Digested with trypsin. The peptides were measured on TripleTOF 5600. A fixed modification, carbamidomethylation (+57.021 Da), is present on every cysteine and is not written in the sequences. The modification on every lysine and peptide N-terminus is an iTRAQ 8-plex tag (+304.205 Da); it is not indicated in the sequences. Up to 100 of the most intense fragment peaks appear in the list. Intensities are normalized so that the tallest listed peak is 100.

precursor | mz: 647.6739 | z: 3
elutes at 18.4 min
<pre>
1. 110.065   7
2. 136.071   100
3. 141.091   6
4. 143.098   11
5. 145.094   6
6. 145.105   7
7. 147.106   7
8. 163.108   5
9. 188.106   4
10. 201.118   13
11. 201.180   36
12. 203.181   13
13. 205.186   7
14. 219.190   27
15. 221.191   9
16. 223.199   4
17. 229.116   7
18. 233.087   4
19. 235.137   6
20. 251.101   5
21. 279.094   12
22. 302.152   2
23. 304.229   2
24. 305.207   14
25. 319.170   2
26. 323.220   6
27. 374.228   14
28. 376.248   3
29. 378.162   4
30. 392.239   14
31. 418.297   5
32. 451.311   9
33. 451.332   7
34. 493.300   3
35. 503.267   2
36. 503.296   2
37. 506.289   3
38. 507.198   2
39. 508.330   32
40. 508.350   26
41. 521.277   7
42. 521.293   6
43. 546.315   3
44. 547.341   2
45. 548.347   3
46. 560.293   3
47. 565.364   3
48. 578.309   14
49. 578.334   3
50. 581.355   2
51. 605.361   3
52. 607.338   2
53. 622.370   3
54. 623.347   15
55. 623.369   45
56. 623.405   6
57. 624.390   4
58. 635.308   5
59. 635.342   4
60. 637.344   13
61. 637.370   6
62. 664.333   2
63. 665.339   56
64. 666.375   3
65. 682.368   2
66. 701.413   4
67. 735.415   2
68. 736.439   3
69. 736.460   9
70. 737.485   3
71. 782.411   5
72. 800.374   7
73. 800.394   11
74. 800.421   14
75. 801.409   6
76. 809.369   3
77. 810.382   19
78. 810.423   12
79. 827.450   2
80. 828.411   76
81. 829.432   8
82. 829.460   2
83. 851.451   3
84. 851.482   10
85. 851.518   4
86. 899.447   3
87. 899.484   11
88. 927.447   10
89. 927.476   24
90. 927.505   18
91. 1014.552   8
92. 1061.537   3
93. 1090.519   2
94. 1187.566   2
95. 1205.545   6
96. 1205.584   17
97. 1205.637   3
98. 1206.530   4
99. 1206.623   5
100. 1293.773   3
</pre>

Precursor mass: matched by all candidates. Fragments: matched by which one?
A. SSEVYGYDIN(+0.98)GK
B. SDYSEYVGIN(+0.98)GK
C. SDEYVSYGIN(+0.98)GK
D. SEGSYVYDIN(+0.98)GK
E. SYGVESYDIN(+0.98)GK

D
The b and y ions that match come to 10 for A, 6 for B, 6 for C, 15 for D and 11 for E.

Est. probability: 0.99
Peak labels:
- b1, 392.239
- y1, 451.311
- a2, 493.300
- b2-H2O, 503.267
- y2, 508.330
- b2, 521.293
- b3-H2O, 560.293
- b3, 578.309
- y3-H2O, 605.361
- y3, 623.369
- a4, 637.344
- b4, 665.339
- y9 2+, 682.368
- y4, 736.460
- b5-H2O, 810.382
- b5, 828.411
- y5, 851.482
- a6, 899.484
- b6, 927.476
- y6, 1014.552
- b7, 1090.519
- b8-H2O, 1187.566
- b8, 1205.545